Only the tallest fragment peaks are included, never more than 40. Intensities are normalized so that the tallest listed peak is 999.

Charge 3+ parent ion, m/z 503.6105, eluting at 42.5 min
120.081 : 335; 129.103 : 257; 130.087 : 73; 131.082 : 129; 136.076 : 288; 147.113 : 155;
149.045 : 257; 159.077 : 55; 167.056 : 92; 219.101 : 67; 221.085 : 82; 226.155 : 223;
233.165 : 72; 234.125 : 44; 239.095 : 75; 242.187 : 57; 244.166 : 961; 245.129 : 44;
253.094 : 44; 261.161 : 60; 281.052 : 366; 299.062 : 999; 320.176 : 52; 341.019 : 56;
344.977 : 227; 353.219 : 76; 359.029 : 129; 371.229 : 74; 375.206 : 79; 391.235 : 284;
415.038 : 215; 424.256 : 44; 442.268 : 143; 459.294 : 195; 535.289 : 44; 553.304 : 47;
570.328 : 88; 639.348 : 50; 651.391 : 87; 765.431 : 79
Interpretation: KLEAQSSNFLFPK
Estimated probability: 99%
Alternatives: none
Elemental formula: C70H109N17O20 | Precursor mass error: +4.1 ppm | Bond coverage: 9 of 12 | Protein: Pro-interleukin-16 (IL16, Q14005) | Location: 117-129 | Order taken from the database: K1-L2, F9-L10
Assignments:
120.081 : 335 (immonium F); 129.103 : 257 (y1-H2O); 130.087 : 73 (y1-NH3); 131.082 : 129 (unassigned); 136.076 : 288 (unassigned); 147.113 : 155 (y1);
149.045 : 257 (unassigned); 159.077 : 55 (unassigned); 167.056 : 92 (unassigned); 219.101 : 67 (unassigned); 221.085 : 82 (unassigned); 226.155 : 223 (y2-H2O);
233.165 : 72 (unassigned); 234.125 : 44 (unassigned); 239.095 : 75 (unassigned); 242.187 : 57 (b2); 244.166 : 961 (y2); 245.129 : 44 (unassigned);
253.094 : 44 (unassigned); 261.161 : 60 (unassigned); 281.052 : 366 (unassigned); 299.062 : 999 (unassigned); 320.176 : 52 (b6-H2O^2+); 341.019 : 56 (unassigned);
344.977 : 227 (unassigned); 353.219 : 76 (b3-H2O); 359.029 : 129 (unassigned); 371.229 : 74 (b3); 375.206 : 79 (int(NFL)); 391.235 : 284 (y3);
415.038 : 215 (unassigned); 424.256 : 44 (b4-H2O); 442.268 : 143 (b4); 459.294 : 195 (unassigned); 535.289 : 44 (unassigned); 553.304 : 47 (b5-NH3);
570.328 : 88 (b5); 639.348 : 50 (b6-H2O); 651.391 : 87 (y5); 765.431 : 79 (y6)

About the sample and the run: The sample comes from Homo sapiens. Fragmentation type: HCD.